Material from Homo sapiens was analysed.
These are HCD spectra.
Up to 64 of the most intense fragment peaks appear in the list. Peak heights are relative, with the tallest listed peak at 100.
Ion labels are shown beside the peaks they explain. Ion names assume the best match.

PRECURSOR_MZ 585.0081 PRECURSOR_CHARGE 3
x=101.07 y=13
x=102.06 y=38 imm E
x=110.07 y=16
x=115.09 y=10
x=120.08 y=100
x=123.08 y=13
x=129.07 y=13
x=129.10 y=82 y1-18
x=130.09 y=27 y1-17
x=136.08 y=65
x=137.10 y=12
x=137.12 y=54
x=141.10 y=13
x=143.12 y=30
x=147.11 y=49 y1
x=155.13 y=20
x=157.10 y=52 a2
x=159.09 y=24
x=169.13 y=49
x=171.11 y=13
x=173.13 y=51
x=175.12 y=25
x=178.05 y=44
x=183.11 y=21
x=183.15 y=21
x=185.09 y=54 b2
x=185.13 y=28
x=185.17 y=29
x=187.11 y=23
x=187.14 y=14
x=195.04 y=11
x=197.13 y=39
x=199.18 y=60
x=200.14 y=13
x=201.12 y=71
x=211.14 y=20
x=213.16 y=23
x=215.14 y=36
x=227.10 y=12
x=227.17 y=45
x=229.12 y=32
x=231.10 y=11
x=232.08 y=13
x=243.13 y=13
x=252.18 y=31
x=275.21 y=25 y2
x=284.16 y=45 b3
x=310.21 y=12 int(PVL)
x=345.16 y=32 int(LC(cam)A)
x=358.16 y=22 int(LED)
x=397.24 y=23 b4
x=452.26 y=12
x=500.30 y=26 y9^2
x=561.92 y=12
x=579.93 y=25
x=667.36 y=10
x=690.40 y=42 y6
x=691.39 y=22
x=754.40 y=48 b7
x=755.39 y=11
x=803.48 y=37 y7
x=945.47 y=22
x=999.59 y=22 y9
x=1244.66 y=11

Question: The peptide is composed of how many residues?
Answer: It has 16 residues.

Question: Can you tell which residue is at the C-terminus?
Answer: That is lysine (K).

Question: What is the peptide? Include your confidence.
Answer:
* SPVLLEDPVLC(cam)ALAKK 90%